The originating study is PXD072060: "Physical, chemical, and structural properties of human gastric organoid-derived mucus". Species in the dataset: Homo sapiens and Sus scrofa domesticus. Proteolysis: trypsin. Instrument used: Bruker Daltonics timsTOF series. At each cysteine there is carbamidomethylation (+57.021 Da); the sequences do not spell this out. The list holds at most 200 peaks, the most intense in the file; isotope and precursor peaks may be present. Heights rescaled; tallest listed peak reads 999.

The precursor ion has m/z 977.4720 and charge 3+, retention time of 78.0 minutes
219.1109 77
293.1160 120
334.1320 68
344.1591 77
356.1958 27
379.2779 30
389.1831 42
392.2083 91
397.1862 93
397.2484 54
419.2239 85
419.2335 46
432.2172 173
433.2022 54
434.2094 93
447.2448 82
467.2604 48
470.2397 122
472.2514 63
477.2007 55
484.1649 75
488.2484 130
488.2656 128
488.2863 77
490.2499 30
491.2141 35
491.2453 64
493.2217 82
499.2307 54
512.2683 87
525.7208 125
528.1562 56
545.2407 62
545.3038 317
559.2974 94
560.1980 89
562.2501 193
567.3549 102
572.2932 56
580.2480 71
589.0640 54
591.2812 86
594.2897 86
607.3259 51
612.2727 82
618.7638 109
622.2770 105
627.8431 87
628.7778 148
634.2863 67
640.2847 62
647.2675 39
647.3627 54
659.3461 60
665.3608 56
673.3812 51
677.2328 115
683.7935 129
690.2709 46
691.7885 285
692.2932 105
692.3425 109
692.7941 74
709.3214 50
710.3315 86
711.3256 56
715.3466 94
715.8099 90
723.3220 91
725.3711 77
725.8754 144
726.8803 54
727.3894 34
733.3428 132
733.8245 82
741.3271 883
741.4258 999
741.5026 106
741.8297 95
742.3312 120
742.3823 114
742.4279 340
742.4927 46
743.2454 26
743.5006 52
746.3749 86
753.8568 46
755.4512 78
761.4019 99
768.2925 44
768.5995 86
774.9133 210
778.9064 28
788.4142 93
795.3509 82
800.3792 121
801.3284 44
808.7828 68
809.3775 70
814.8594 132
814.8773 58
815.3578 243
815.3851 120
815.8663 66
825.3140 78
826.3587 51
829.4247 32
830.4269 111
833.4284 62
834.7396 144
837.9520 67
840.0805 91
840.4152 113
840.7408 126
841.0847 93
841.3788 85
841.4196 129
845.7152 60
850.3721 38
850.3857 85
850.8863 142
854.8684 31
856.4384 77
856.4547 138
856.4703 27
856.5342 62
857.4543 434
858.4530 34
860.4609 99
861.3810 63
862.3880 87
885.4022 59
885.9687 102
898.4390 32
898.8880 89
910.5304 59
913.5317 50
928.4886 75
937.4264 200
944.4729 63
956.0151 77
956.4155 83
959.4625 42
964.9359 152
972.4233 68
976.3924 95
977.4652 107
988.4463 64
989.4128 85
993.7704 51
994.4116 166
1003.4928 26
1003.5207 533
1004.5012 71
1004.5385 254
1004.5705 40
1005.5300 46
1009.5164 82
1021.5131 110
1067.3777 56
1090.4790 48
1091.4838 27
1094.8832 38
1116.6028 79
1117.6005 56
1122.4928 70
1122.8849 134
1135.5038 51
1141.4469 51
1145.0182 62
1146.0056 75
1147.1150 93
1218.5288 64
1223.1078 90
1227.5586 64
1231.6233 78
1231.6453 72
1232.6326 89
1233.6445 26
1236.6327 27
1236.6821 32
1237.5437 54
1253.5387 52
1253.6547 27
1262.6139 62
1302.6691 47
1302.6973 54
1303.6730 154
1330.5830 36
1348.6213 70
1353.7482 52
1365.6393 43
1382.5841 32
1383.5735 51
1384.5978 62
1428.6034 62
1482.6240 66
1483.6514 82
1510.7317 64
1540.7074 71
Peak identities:
y_3 +QER 432.2172
y_4 +I 545.3038
y_6 +PV 741.4258
y_7 +D 856.4547
y_8 +F 1003.5207
y_9 +L 1116.6028
y_10 +D 1231.6233
y_11 +A 1302.6691
y_12²⁺ +F 725.3711
y_13²⁺ +V 774.9133
y_24²⁺ 1365.6393
b_4 389.1831
b_5 +V 488.2484
b_6 +A 559.2974
b_10 989.4128
b_11 +T 1090.4790
b_12 +Y 1253.5387
b_13 +E 1382.5841
y_14-H2O²⁺ 830.4269
y_22-H2O²⁺ 1262.6139
b_5-H2O 470.2397
p³⁺ 977.4652
int. DLFD 491.2141
b_11 13C 1091.4838
y_9 13C 1117.6005
y_10 13C 1232.6326
y_10 13C2 1233.6445
Assignment: TVGMVAGDEETYEVFADLFDPVIQER (90%)
Modifications: none; Theoretical neutral mass: 2929.3692 Da; Intensity explained: 20%; Protein: Creatine kinase U-type, mitochondrial (CKMT1A, P12532); Protein positions: 104-129; Order not shown by the fragments: T1-V2, G3-M4, G7-E10, P21-V22, Q24-R26